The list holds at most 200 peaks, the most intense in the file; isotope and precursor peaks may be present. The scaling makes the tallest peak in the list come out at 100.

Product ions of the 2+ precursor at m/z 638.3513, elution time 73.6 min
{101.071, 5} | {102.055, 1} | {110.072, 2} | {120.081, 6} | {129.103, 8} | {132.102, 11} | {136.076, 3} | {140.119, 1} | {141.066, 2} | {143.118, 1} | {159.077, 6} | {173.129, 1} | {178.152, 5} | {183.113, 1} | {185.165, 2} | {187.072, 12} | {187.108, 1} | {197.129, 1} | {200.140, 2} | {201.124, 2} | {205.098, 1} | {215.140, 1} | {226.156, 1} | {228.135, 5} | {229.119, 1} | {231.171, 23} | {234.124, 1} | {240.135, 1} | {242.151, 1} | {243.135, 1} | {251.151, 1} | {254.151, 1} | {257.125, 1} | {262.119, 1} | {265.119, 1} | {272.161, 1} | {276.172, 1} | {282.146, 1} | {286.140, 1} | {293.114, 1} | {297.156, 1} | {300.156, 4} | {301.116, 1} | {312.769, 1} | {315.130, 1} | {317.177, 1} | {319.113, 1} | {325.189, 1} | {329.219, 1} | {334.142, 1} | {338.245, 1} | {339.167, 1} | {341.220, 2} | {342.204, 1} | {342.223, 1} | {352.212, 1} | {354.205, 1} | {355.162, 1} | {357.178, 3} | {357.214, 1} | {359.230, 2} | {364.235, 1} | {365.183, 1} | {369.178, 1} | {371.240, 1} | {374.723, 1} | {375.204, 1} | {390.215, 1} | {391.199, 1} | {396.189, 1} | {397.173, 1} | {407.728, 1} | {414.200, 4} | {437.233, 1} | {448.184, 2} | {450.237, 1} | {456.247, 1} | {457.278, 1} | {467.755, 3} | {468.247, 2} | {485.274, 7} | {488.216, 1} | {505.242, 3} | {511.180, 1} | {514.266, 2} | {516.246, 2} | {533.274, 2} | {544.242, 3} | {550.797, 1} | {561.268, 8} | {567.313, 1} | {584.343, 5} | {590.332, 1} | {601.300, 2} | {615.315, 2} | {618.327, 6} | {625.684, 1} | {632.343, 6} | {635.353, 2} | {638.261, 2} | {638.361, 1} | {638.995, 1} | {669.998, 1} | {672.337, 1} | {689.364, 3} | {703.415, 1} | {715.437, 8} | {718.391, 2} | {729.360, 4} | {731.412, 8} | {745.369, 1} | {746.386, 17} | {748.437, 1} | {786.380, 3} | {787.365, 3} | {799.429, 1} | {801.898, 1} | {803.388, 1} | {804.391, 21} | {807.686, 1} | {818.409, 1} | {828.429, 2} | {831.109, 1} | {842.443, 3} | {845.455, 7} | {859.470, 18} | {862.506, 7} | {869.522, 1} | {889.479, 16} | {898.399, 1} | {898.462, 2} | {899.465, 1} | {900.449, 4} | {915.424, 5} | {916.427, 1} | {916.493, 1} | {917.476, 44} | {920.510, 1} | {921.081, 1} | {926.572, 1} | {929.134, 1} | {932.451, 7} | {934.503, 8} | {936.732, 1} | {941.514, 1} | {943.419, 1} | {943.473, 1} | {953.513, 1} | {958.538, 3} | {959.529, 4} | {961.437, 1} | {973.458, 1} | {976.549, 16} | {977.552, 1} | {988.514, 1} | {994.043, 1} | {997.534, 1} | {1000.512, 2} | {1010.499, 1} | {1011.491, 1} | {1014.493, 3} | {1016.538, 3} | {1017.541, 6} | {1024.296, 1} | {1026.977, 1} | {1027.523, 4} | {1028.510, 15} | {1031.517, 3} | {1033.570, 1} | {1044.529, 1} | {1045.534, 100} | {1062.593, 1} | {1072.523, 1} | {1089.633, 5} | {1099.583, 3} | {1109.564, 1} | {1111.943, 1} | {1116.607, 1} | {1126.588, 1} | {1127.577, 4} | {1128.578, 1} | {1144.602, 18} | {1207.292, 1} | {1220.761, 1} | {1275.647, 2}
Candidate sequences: {"GEINFKDIQVI": "99%"}
Modifications: none
Precursor error: +0.8 ppm
Matched intensity: 66%
Backbone bonds with an ion: 9 of 10
Observed mass: 1274.688 Da
Order taken from the database: G1-E2
Peak assignments: 132.10 y1+ | 231.17 y2+ | 359.23 y3+ | 715.44 y6+ | 862.51 y7+ | 976.55 y8+ | 1089.63 y9+ | 187.07 b2+ | 300.16 b3+ | 414.20 b4+ | 561.27 b5+ | 689.36 b6+ | 804.39 b7+ | 917.48 b8+ | 1045.53 b9+ | 1144.60 b10+ | 341.22 y3-H2O+ | 342.20 y3-NH3+ | 958.54 y8-H2O+ | 959.53 y8-NH3+ | 282.15 b3-H2O+ | 396.19 b4-H2O+ | 397.17 b4-NH3+ | 544.24 b5-NH3+ | 672.34 b6-NH3+ | 786.38 b7-H2O+ | 787.37 b7-NH3+ | 900.45 b8-NH3+ | 450.24 b8-H2O++ | 1027.52 b9-H2O+ | 1028.51 b9-NH3+ | 514.27 b9-H2O++ | 1126.59 b10-H2O+ | 1127.58 b10-NH3+ | 159.08 a2+ | 272.16 a3+ | 533.27 a5+ | 889.48 a8+ | 1017.54 a9+ | 1116.61 a10+ | 200.14 internal IN-CO | 201.12 internal DI-CO | 215.14 internal EI-CO | 228.14 internal IN | 229.12 internal DI | 234.12 internal NF-CO | 242.15 internal IQ | 243.14 internal EI | 262.12 internal NF | 276.17 internal FK | 339.17 internal EIN-H2O | 357.18 internal EIN | 357.21 internal KDI | 375.20 internal INF | 390.22 internal NFK | 391.20 internal FKD | 456.25 internal DIQV | 485.27 internal KDIQ | 505.24 internal NFKD | 101.07 imm. Q | 102.06 imm. E | 120.08 imm. F | 342.22 y3-H2O+ M+1 | 977.55 y8+ M+1 | 1128.58 b10-NH3+ M+1

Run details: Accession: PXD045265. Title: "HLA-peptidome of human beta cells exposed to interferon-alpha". The sample material stems from Homo sapiens. Sample conditions: strain: ECN90 beta-cell line; material: pancreatic beta cells; treatment: interferon-alpha; fraction: even HPLC fractions pool. Protease: none. MS used: Q Exactive HF.